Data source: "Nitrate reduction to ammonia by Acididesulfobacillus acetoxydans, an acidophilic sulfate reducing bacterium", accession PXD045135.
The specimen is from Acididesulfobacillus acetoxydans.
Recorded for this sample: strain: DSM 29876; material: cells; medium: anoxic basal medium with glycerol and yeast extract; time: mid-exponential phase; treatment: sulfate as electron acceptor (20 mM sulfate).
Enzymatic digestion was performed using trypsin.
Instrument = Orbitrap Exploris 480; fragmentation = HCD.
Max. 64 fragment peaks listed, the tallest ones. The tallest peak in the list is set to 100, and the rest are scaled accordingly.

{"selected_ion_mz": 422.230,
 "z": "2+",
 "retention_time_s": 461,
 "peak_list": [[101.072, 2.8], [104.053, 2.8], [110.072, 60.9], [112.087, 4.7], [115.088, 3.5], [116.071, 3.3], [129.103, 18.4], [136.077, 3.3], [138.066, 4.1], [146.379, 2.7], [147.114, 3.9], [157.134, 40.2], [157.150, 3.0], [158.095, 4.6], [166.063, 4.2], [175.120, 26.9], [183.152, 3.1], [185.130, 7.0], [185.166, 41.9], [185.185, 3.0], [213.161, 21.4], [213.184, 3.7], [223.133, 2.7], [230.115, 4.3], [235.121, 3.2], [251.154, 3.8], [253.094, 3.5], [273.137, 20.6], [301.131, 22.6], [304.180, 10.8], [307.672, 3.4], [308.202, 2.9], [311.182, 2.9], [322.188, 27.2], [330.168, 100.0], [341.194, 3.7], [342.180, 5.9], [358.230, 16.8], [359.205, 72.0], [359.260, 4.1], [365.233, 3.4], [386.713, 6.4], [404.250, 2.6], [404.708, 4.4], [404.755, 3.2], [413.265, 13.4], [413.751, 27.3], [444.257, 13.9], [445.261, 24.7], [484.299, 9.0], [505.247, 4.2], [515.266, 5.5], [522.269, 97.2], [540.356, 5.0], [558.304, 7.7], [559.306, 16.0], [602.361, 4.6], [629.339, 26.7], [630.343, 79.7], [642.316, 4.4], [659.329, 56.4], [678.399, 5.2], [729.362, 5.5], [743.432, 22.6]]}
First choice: AIHYPSR
ID confidence: 99%
Elemental formula: C38H58N12O10 | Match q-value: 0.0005 | Source protein: AIR synthase related protein, C-terminal domain (DEACI_1918, A0A8S0WNE0) | Protein positions: 1040-1046
Fragment matches:
  330.17 y5^2
  522.27 y4
  359.21 y3
  110.07 imm(H)
  659.33 y5
  157.13 a2
  322.19 b3
  175.12 y1
  301.13 HY internal
  273.14 HY-28 internal
  304.18 b3-18
  185.13 b2
  386.71 y6^2
  342.18 y3-17
  112.09 imm(R-17)
  158.10 y1-17
  505.25 y4-17
  251.15 IH internal
  341.19 y3-18
  136.08 imm(Y)